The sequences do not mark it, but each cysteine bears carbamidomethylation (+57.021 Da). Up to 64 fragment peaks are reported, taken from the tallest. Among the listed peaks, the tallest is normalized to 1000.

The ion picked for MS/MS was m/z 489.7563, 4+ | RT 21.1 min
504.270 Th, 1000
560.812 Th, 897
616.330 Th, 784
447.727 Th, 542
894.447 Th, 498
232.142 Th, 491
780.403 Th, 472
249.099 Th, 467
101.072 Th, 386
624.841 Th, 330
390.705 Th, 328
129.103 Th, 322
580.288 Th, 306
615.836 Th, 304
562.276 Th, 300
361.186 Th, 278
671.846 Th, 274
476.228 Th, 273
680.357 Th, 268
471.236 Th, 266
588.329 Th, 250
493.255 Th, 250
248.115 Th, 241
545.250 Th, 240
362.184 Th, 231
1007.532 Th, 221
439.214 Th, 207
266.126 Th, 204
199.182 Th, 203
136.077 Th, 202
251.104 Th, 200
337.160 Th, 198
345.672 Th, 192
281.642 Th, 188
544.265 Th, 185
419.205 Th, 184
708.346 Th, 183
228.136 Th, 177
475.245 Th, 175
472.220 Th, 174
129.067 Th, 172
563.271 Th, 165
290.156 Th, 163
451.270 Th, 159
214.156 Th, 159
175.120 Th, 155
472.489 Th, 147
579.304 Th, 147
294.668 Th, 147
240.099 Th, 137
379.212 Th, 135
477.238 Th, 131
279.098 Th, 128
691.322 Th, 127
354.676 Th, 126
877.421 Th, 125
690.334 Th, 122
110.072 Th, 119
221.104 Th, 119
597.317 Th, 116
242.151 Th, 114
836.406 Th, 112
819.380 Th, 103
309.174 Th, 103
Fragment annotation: {"y(1) +R": 175.12, "y(2) +G": 232.14, "y(3) +E": 361.19, "y(5)(2+) +KQ": 309.17, "y(6) +Y": 780.40, "y(6)(2+)": 390.71, "y(7) +N": 894.45, "y(7)(2+)": 447.73, "y(8) +L": 1007.53, "y(8)(2+)": 504.27, "y(9)(2+) +L": 560.81, "y(10)(2+) +Q": 624.84, "b(2) +QH": 266.13, "b(3) +L": 379.21, "b(5) +GG": 493.26, "b(6) +S": 580.29, "b(7) +Q": 708.35, "b(7)(2+)": 354.68, "b(8) +Q": 836.41, "b(9)(2+) +L": 475.25, "y(4)-H2O": 471.24, "y(4)-NH3": 472.22, "y(7)-NH3": 877.42, "y(7)-NH3(2+)": 439.21, "y(10)-H2O(2+)": 615.84, "y(10)-NH3(2+)": 616.33, "y(11)-NH3(2+)": 680.36, "b(2)-H2O": 248.12, "b(2)-NH3": 249.10, "b(3)-NH3": 362.18, "b(4)-NH3": 419.21, "b(5)-NH3": 476.23, "b(6)-H2O": 562.28, "b(6)-H2O(2+)": 281.64, "b(7)-H2O": 690.33, "b(7)-NH3": 691.32, "b(7)-H2O(2+)": 345.67, "b(8)-NH3": 819.38, "a(1)": 101.07, "int. QL-CO": 214.16, "int. LN": 228.14, "int. QL": 242.15, "immonium H": 110.07, "immonium Y": 136.08}
Top candidate: QHLGGSQQLLNYKQEGR (99%)
Modifications: none; Elemental formula: C83H134N28O27; Monoisotopic mass: 1954.9973 Da; Precursor mass error: -0.6 ppm; From protein: Semenogelin-2 (SEMG2, Q02383); Location: 98-114; Precursor neutral mass: 1954.996 Da

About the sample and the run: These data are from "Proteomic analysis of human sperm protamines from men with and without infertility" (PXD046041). Taxonomy: Homo sapiens. Conditions of this sample: material: sperm; extract: acid-extracted protamines, gel bands of protamine 1 and 2. Protease used: trypsin. The measurements were made on Orbitrap Fusion Lumos.